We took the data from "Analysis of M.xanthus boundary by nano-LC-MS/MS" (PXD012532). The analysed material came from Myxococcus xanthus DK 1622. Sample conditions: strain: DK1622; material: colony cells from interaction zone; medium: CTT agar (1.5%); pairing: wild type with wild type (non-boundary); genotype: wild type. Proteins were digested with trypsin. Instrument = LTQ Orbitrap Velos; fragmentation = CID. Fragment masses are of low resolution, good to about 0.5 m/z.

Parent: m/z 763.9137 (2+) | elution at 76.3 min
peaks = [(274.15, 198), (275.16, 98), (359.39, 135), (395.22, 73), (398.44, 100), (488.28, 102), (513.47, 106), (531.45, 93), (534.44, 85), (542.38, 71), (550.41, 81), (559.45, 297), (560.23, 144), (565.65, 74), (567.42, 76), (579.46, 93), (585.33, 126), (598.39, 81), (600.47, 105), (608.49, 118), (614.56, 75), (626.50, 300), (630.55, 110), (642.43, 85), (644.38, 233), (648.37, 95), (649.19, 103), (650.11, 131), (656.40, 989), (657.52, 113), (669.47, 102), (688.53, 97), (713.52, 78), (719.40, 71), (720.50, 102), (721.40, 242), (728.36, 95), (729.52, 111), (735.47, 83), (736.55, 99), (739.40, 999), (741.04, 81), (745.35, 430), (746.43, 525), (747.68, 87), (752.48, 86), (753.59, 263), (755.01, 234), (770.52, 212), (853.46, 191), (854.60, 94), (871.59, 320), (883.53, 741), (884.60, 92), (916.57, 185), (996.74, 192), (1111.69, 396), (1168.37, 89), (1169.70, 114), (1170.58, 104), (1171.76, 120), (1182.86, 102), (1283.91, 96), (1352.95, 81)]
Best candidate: ATATADLLNPAELAR, probability 99%
Molecular formula: C65H111N19O23
Theoretical neutral mass: 1525.8100 Da
Precursor mass error: +1.8 ppm
Matched intensity: 56%
Cleavages seen: 10 of 14
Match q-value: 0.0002
Residues the ladder does not order: A1-A3, L13-R15
Assignments:
359.39,y3
488.28,y4
559.45,y5
656.40,y6
770.52,y7
883.53,y8
996.74,y9
1111.69,y10
1182.86,y11
1283.91,y12
642.43,y12^2+
531.45,b6
644.38,b7
871.59,b9
542.38,y5-NH3
752.48,y7-H2O
719.40,y14-H2O^2+
626.50,b7-H2O
739.40,b8-H2O
853.46,b9-H2O
729.52,a8
755.01,parent-H2O^2+
657.52,y6 13C
854.60,b9-H2O 13C
884.60,y8 13C